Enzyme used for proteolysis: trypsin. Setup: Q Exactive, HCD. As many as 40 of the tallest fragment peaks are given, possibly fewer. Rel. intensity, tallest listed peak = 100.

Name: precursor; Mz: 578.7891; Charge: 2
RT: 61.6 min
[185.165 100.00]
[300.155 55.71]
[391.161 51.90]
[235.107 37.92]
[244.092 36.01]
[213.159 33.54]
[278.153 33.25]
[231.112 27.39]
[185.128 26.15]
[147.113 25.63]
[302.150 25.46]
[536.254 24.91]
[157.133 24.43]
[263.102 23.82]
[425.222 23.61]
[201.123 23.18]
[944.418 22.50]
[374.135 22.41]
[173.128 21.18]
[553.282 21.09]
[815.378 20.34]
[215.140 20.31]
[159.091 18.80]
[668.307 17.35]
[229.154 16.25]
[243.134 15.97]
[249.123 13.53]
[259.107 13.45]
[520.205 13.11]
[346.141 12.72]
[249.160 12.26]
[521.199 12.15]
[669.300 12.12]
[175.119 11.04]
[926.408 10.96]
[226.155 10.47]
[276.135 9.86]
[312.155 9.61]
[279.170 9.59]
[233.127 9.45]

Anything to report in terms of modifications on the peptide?
No, nothing to report.

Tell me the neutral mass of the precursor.
1155.564 Da [(m/z − 1.00728) × 2].

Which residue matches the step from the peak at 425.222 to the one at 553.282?
Delta = 128.060; match: glutamine (Q) (residue mass 128.059).

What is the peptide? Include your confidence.
VLEFDQFMK 99%

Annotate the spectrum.
147.113: y1
185.165: a2
213.159: b2
278.153: y2
391.161: int(FDQ)
425.222: y3
520.205: int(EFDQ)
536.254: y4-NH3
553.282: y4
668.307: y5
815.378: y6
926.408: y7-H2O
944.418: y7

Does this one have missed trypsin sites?
Count: 0.

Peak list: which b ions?
b2.

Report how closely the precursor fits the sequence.
The theoretical m/z is 578.7890, which gives an error of +0.2 ppm.